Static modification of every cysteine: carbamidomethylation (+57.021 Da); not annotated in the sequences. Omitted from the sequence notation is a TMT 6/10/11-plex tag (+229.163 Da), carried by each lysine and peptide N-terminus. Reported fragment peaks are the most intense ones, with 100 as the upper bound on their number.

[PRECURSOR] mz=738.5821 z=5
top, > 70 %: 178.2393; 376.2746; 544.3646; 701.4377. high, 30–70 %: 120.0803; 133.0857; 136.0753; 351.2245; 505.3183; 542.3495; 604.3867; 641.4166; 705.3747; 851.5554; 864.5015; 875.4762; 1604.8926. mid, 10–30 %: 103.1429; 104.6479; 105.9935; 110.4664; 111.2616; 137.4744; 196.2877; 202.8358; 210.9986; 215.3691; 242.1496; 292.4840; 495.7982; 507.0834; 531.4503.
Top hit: AFAADVANQLATDAVQIFGGSGFNTEYPVEK, weak
Neutral mass: 3687.874 Da
Peak identities: 120.08 is immonium F | 136.08 is immonium Y | 242.15 is int. QL | 351.22 is y4++ | 376.27 is y1 | 505.32 is y2 | 604.39 is y3 | 701.44 is y4 | 705.37 is b5 | 864.50 is y5 | 875.48 is b7

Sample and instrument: The analysed material came from Felis catus. The sample: material: kidney cortex. Protease used: trypsin. Instrument for these spectra: Orbitrap Fusion Lumos.